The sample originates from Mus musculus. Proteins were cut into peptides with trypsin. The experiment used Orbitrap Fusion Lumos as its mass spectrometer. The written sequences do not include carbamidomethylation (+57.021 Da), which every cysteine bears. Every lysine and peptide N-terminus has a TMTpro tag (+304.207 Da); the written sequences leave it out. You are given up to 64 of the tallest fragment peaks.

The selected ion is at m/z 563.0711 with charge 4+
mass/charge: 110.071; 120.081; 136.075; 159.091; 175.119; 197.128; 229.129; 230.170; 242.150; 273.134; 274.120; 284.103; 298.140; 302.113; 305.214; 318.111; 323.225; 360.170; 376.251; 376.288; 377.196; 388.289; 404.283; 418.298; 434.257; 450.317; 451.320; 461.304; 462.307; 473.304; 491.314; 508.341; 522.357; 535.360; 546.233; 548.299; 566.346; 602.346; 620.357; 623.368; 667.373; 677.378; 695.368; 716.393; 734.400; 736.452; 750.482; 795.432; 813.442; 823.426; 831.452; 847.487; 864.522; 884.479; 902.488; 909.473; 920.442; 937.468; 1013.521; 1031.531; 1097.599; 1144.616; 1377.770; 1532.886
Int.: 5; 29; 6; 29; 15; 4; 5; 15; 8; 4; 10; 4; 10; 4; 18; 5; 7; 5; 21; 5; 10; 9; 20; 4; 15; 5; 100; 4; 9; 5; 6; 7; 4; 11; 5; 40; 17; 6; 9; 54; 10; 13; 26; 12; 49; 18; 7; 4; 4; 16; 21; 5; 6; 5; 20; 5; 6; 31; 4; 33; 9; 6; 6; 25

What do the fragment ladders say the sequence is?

For precursor m/z 563.0711 and charge 4+: neutral mass 2248.255 Da.

Series: y; read from: C-terminus; start: water plus a proton (19.018):
y1 451.320: +432.302 = K(+304.21)
y2 566.346: +115.026 = D
y3 623.368: +57.022 = G
y4 736.452: +113.084 = L/I
What remains between the final y ion and the whole peptide (MH+)? 1512.81 = unidentified residues

b ions in order from the N-terminus, measured from a proton (1.007):
b1 404.283: +403.276 = V with the terminal +304.21
b2 491.314: +87.031 = S
b3 620.357: +129.043 = E
b4 677.378: +57.021 = G
b5 734.400: +57.022 = G
b6 831.452: +97.052 = P
b7 902.488: +71.036 = A
b8 1031.531: +129.043 = E
b9 1144.616: +113.085 = L/I

Between the cleavages of b 1144.616 and y 736.452, by the precursor mass: 369.20 = unidentified residues

Reading, N- to C-terminus: VSEGGPAEL[369.20 Da]LGDK (unresolved stretches are given as masses). Any L could be I.

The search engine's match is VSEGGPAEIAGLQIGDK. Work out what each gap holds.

AGLQ weighs 369.201, for the gap of 369.20.
Its calculated mass is 2248.256 Da, and the precursor gives 2248.255.

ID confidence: 99%
Fragment assignments:
ion	m/z
y1+	451.320
y3+	623.368
b5+	734.400
b8+	1031.531
b6+	831.452
b1+	404.283
b7+	902.488
intact tag	305.214
y4+	736.452
y2+	566.346
b4+	677.378
b5-H2O+	716.393
internal-PAE	298.140
b3+	620.357
internal-LQ	242.150
b3-H2O+	602.346
b9+	1144.616
b2+	491.314
b2-H2O+	473.304
a1+	376.288
b7-H2O+	884.479
y5-NH3+	847.487
b6-H2O+	813.442
b8-H2O+	1013.521